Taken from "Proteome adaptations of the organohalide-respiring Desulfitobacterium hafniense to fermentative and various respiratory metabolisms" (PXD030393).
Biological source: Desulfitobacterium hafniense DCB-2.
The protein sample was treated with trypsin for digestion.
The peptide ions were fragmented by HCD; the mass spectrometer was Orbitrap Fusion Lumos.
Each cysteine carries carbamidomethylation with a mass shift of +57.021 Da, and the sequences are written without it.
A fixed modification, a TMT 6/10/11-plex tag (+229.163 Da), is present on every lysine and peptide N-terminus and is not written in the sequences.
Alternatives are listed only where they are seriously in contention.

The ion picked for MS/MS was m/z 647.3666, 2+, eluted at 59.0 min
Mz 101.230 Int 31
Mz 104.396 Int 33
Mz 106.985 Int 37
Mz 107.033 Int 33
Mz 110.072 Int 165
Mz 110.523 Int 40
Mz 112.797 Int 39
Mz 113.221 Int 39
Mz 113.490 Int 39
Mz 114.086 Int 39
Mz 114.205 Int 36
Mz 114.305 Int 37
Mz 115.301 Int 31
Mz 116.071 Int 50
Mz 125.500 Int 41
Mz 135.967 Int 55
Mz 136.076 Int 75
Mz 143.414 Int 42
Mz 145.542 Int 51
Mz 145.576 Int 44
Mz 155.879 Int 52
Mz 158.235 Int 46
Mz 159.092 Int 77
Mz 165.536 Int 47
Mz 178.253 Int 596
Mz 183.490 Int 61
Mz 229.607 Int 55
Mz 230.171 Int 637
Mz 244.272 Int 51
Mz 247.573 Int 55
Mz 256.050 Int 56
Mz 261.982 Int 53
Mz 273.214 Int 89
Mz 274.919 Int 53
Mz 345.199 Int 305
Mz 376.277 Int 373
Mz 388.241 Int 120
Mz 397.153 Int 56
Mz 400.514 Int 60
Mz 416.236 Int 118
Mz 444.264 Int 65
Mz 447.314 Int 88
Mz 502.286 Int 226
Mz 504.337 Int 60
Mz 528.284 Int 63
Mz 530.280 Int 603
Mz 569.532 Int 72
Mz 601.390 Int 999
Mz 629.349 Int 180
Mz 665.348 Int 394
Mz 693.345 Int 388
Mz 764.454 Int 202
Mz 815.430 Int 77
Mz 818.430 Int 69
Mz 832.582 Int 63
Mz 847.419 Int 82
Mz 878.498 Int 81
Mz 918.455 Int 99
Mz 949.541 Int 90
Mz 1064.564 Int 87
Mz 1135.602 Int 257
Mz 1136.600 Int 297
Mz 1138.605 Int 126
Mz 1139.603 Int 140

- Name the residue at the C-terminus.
  Lysine, i.e. K.

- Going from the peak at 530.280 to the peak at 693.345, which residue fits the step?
  The residue mass of tyrosine (Y) is 163.063, which matches the gap of 163.065.

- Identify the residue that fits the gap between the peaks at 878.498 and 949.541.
  The residue mass of alanine (A) is 71.037, which matches the gap of 71.043.

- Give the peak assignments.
  y1 = 376.28, y2 = 447.31, y3 = 504.34, y4 = 601.39, y5 = 764.45, y6 = 878.50, y7 = 949.54, b1 = 345.20, b2 = 416.24, b3 = 530.28, b4 = 693.35, b6 = 847.42, b7 = 918.46, a2 = 388.24, a3 = 502.29, a4 = 665.35, imm. Y = 136.08, intact tag = 230.17

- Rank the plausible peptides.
  DANYPGAK (almost certain, 99%)

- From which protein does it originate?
  Replication-associated recombination protein A (Dhaf_3583, B8FQR3), residues 374 to 381.

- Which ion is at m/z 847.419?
  The m/z 847.419 peak is b6, meaning the first 6 residues (DANYPG), charge 1+.